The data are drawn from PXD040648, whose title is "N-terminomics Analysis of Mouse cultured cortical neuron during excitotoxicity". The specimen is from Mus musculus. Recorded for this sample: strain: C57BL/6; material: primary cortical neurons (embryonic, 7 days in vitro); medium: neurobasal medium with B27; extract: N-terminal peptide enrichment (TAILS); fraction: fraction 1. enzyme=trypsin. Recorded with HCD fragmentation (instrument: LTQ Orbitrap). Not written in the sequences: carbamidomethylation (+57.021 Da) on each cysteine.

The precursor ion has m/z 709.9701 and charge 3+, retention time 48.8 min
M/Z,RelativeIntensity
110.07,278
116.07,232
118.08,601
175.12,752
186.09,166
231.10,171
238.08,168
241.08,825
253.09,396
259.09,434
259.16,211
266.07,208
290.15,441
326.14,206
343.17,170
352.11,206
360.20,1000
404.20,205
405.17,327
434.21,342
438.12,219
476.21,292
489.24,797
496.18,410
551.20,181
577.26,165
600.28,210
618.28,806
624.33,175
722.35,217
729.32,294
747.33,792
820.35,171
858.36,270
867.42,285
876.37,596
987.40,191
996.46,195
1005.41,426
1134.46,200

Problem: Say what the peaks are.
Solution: 110.07 imm. H, 116.07 a(1), 175.12 y(1), 186.09 GQ internal, 231.10 EE-CO internal, 241.08 EE-H2O internal, 253.09 HD internal, 259.09 EE internal, 343.17 y(3)-NH3, 360.20 y(3), 489.24 y(4), 496.18 HDQD internal, 600.28 y(5)-H2O, 618.28 y(5), 729.32 y(6)-H2O, 747.33 y(6), 858.36 y(7)-H2O, 876.37 y(7), 987.40 y(8)-H2O, 1005.41 y(8), 1134.46 y(9)

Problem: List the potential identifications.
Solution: [Dimethyl]-DLIHDQDEEEEEEEGQR (prob. 90%)

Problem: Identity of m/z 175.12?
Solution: What appears at m/z 175.12 is y(1), namely the last residue (R), charge 1+.

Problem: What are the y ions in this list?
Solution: y1, y3, y4, y5, y6, y7, y8 and y9.

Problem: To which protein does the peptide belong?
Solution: NSFL1 cofactor p47 (Nsfl1c, Q9CZ44), residues 77 to 93.